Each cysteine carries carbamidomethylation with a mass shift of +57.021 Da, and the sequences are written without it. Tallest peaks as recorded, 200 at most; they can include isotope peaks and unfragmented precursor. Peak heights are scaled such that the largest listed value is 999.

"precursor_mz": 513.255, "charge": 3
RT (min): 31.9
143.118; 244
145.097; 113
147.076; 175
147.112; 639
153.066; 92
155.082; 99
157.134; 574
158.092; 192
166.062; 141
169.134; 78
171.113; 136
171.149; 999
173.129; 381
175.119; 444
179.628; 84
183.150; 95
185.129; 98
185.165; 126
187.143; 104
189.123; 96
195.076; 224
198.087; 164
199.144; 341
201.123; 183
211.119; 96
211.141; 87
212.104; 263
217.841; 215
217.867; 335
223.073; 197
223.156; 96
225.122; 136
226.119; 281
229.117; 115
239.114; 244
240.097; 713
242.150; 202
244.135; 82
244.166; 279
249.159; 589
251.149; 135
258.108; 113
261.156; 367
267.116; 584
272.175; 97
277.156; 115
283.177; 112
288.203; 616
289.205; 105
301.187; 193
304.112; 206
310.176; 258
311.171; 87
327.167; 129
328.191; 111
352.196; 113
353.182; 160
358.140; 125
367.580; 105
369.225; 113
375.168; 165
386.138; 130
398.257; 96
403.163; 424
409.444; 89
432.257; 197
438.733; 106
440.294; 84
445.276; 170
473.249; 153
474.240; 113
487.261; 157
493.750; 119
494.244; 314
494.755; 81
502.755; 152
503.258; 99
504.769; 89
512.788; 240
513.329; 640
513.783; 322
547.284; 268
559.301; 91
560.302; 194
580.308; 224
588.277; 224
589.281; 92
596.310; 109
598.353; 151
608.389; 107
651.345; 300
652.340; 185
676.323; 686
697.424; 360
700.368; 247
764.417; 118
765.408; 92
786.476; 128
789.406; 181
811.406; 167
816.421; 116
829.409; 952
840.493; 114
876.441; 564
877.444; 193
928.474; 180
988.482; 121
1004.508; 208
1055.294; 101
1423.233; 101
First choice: EQYLQSIEDREK - very high, 99%
Mods: none | Molecular formula: C65H104N18O25 | Calculated monoisotopic mass: 1536.7420 Da | Bond coverage: 9 of 11 | Measured neutral mass: 1536.743 Da
Peak assignments: 147.112 (y1); 240.097 (b2-H2O); 258.108 (b2); 403.163 (b3-H2O); 432.257 (y3); 438.733 (y7^2+); 493.750 (y8-H2O^2+); 494.244 (y8-NH3^2+); 502.755 (y8^2+); 503.258 (y8^2+ M+1); 547.284 (y4); 559.301 (y9^2+); 676.323 (y5); 789.406 (y6); 876.441 (y7); 877.444 (y7 M+1); 1004.508 (y8)

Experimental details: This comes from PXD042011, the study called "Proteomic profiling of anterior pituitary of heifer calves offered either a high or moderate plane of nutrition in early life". Species sampled: Bos taurus. Proteins were digested with trypsin. Precursors were fragmented using HCD; instrument: Q Exactive HF.